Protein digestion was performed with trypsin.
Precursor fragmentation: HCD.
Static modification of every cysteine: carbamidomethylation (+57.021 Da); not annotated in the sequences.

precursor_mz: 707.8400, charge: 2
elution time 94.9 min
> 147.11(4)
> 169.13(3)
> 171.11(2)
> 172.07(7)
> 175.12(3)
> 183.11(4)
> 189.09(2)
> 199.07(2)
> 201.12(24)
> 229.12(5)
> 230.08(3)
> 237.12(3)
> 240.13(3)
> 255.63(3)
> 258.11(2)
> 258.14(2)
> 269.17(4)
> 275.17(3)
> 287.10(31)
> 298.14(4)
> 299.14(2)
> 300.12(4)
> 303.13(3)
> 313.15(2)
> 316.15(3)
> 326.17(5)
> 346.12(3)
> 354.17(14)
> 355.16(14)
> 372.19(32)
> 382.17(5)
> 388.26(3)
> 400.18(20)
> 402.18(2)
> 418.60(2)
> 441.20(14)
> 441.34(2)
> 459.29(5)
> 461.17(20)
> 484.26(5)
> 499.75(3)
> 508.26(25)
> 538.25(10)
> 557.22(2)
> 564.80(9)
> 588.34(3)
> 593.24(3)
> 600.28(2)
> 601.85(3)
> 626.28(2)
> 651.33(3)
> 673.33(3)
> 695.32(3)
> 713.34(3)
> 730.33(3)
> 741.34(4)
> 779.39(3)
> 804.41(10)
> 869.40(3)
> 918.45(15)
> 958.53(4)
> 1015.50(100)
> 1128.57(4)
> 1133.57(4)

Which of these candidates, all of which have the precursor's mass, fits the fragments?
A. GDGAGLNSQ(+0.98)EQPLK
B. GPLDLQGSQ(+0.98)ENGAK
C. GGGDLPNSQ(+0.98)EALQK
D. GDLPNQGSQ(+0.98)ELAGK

C
The matched b and y ions number 2 for A, 2 for B, 13 for C and 4 for D.

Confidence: highly likely
Peaks accounted for:
  147.11 y1
  172.07 b3
  201.12 DL-CO internal
  229.12 DL internal
  230.08 GGD internal
  258.14 y2-NH3
  275.17 y2
  287.10 b4
  326.17 DLP internal
  372.19 a5
  382.17 b5-H2O
  388.26 y3
  400.18 b5
  459.29 y4
  499.75 y9-NH3 2+
  508.26 y9 2+
  557.22 PNSQ(+0.98)E internal
  564.80 y10 2+
  588.34 y5
  804.41 y7
  918.45 y8
  1015.50 y9